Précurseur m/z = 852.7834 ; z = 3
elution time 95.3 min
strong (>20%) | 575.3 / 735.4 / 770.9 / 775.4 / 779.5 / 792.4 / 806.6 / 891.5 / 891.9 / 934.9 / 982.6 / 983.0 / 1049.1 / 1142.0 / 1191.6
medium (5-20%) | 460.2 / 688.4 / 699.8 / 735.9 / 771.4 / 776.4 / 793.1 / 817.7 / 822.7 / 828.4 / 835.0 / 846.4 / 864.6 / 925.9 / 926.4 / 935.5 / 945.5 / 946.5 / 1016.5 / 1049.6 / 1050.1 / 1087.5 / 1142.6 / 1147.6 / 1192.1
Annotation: y3 (460.2); y4 (575.3); y5 (688.4); y6 (775.4); y7 (846.4); y8 (945.5); y9 (1016.5); y10 (1087.5); b11(2+) (699.8); b12(2+) (735.4); b13(2+) (770.9); b14(2+) (806.6); b16(2+) (891.5); b17(2+) (934.9); b20(2+) (1142.0); b21(2+) (1191.6); b17-H2O(2+) (925.9); b18-H2O(2+) (982.6); b19(2+) or y21-H2O(2+) (1049.1); y6 13C (776.4); y8 13C (946.5)
Plausible peptides:
* (tmtpro)-HAVTDALAAEDAAAVASLDWVR: 99%
Modifications: a TMTpro tag on the N-terminus
Monoisotopic mass: 2555.3305 Da
Mass error: -0.8 ppm
Backbone bonds with an ion: 11 of 21
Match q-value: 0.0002
Protein match: Transcriptional regulator, TetR family (KY5_3407c, A0A291QAC8)
Measured neutral mass: 2555.328 Da

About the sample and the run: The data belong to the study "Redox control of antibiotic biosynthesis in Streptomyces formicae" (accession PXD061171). The sample derives from Streptomyces formicae. Recorded for this sample: material: whole-cell biomass; medium: SFM agar; time: 5 days growth. Peptides were generated by digestion with trypsin. Fragmentation: CID; instrument: Orbitrap Eclipse. Fragment m/z values are accurate only to about 0.5.